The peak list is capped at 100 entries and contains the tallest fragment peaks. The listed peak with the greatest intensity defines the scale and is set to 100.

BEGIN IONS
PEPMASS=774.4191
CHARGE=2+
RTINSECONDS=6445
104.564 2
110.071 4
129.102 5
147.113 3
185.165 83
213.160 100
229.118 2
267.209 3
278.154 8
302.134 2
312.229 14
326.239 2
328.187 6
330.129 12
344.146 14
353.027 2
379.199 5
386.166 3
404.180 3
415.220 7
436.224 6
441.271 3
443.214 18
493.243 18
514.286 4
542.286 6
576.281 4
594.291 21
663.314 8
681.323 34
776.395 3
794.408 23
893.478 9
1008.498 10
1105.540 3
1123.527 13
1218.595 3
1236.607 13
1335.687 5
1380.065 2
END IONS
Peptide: VLVLDDVLSTGGTMK - confident, 99%
Mods: none | Theoretical neutral mass: 1546.8276 Da | Bonds covered: 13 of 14 | Residues the ladder does not order: V1-L2
Labelled peaks:
m/z 129.102: y1-H2O
m/z 147.113: y1
m/z 185.165: a2
m/z 213.160: b2
m/z 229.118: internal LD
m/z 278.154: y2
m/z 312.229: b3
m/z 328.187: internal VLD
m/z 330.129: internal DDV
m/z 344.146: internal LDD
m/z 379.199: y3
m/z 415.220: internal DVLS
m/z 436.224: y4
m/z 441.271: internal LVLD
m/z 443.214: internal VLDD
m/z 493.243: y5
m/z 576.281: y6-H2O
m/z 594.291: y6
m/z 663.314: y7-H2O
m/z 681.323: y7
m/z 776.395: y8-H2O
m/z 794.408: y8
m/z 893.478: y9
m/z 1008.498: y10
m/z 1123.527: y11
m/z 1218.595: y12-H2O
m/z 1236.607: y12
m/z 1335.687: y13

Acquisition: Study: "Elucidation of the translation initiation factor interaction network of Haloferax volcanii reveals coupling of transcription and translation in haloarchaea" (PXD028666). Organism(s): Haloferax volcanii. Recorded for this sample: material: cytoplasmic extract, nickel affinity eluate; extract: His6-tag co-affinity isolation, tryptic digest. Enzyme: trypsin. Instrument = LTQ Orbitrap Velos; fragmentation = HCD.